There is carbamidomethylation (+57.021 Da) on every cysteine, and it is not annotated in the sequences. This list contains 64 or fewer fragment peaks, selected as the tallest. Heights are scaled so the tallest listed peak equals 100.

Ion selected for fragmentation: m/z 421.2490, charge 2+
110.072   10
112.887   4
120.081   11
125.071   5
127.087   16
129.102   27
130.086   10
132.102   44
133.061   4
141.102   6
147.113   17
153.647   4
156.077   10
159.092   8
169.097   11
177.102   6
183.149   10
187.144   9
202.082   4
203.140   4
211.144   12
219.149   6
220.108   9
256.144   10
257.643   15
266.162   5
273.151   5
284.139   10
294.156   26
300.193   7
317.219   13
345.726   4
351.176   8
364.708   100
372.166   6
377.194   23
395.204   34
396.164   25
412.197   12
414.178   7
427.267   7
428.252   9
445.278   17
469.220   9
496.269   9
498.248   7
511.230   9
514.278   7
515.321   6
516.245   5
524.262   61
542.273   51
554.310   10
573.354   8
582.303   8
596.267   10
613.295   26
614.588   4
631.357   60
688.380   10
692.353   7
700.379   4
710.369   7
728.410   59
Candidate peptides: {"LPWQGLK": "firm, 99%"}
Molecular formula: C41H64N10O9
Mass error: -2.8 ppm
Explained intensity: 41%
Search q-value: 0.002
Precursor neutral mass: 840.483 Da
Cleavage: one end was not made by the enzyme
Order not shown by the fragments: none
Peaks accounted for: 364.71 [y6++], 631.36 [y5+], 728.41 [y6+], 129.10 [y1-H2O+], 147.11 [y1+], 445.28 [y4+], 317.22 [y3+], 211.14 [b2+], 412.20 [int. PWQ], 130.09 [y1-NH3+], 183.15 [a2+], 554.31 [a5+], 428.25 [y4-NH3+], 469.22 [int. PWQG], 159.09 [immonium W], 582.30 [b5+], 300.19 [y3-NH3+], 427.27 [y4-H2O+], 372.17 [int. WQG]

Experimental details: Organism of origin: Saccharomyces cerevisiae. Sample details: material: affinity-purified protein complexes from cell lysate; medium: YPD rich medium; time: grown to OD600 1.0; extract: anti-FLAG or IgG bead affinity purification, on-bead trypsin digest. The proteins underwent trypsin digestion. MS2 spectra: HCD, acquired on Q Exactive HF.